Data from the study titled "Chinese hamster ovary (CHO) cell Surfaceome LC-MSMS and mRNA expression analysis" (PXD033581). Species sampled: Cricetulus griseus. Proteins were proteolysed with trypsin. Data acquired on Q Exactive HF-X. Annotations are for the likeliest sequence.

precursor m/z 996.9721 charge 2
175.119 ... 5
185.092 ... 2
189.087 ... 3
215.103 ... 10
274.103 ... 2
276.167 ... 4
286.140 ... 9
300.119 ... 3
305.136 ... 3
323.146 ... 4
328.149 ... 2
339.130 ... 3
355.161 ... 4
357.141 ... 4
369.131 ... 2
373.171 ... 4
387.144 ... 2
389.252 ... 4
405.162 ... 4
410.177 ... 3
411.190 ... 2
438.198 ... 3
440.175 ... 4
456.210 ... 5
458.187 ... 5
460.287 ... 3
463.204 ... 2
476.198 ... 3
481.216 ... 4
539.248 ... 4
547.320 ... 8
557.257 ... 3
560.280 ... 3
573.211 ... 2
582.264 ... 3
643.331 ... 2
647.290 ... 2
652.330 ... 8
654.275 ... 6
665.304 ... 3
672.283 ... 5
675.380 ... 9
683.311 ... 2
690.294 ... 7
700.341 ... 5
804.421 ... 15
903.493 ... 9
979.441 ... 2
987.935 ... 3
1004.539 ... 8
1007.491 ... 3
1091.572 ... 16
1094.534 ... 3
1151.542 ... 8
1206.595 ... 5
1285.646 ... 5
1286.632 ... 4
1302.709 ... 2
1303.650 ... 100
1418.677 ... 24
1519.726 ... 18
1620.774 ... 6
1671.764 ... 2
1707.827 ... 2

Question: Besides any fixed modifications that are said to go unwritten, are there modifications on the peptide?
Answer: Yes. On the peptide: deamidation on N2 and deamidation on N9.

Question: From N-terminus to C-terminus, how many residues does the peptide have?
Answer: Residue count: 19.

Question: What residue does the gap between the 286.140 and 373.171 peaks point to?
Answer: The observed gap, 87.031, agrees with the residue mass of serine (S), 87.032.

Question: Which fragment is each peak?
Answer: 175.119 is y1 +R, 276.167 is y2 +T, 389.252 is y3 +L, 460.287 is y4 +A, 547.320 is y5 +S, 675.380 is y6 +Q, 804.421 is y7 +E, 903.493 is y8 +V, 1004.539 is y9 +T, 1091.572 is y10 +S, 1206.595 is y11 +N(deam), 1303.650 is y12 +P, 652.330 is y12++, 1418.677 is y13 +D, 1519.726 is y14 +T, 1620.774 is y15 +T, 215.103 is b2 +VN(deam), 286.140 is b3 +A, 373.171 is b4 +S, 690.294 is b7 +TTD, 1285.646 is y12-H2O, 1286.632 is y12-NH3, 355.161 is b4-H2O, 456.210 is b5-H2O, 557.257 is b6-H2O, 672.283 is b7-H2O, 189.087 is internal ST, 274.103 is internal N(deam)AS, 300.119 is internal PN(deam)S, 405.162 is internal STTD

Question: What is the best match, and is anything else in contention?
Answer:
- VN(deam)ASTTDPN(deam)STVEQSALTR	0.98

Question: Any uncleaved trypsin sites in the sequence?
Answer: No missed sites.

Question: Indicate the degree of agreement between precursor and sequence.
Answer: From the calculated m/z, 996.9715, an error of +0.6 ppm follows.